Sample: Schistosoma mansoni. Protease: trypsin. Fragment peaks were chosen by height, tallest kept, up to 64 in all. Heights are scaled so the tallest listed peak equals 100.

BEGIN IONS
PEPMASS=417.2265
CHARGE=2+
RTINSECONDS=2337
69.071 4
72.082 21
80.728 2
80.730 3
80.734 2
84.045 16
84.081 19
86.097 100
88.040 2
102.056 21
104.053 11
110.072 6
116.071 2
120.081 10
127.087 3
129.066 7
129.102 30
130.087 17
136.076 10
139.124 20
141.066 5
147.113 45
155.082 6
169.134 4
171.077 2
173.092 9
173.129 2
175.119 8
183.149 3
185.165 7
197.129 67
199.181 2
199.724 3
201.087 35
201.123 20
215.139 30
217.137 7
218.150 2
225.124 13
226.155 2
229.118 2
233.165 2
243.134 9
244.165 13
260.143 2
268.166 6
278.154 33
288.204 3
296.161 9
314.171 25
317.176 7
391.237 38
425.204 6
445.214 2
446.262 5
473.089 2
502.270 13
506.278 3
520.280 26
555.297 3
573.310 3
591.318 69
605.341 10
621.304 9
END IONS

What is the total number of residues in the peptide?
It has 7 residues.

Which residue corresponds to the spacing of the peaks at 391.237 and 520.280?
The match is glutamate (E): gap 129.043, residue mass 129.043.

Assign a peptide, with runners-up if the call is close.
  ELAELMK (0.99)

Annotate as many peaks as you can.
| m/z | ion |
|---|---|
| 86.097 | immonium L/I |
| 591.318 | y(5) |
| 147.113 | y(1) |
| 391.237 | y(3) |
| 201.087 | internal-AE |
| 278.154 | y(2) |
| 129.102 | y(1)-H2O |
| 215.139 | a(2) |
| 520.280 | y(4) |
| 314.171 | b(3) |
| 102.056 | a(1) |
| 84.081 | immonium K-NH3 |
| 130.087 | y(1)-NH3 |
| 84.045 | immonium E-H2O |
| 225.124 | b(2)-H2O |
| 502.270 | y(4)-H2O |
| 104.053 | immonium M |
| 173.092 | internal-AE-CO |
| 243.134 | b(2) |
| 296.161 | y(5)^2 |
| 425.204 | b(4)-H2O |
| 573.310 | y(5)-H2O |
| 260.143 | y(2)-H2O |
| 445.214 | internal-AELM |

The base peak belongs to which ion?
The peak at m/z 86.097 is assigned to immonium L/I, which represents the immonium ion of leucine or isoleucine.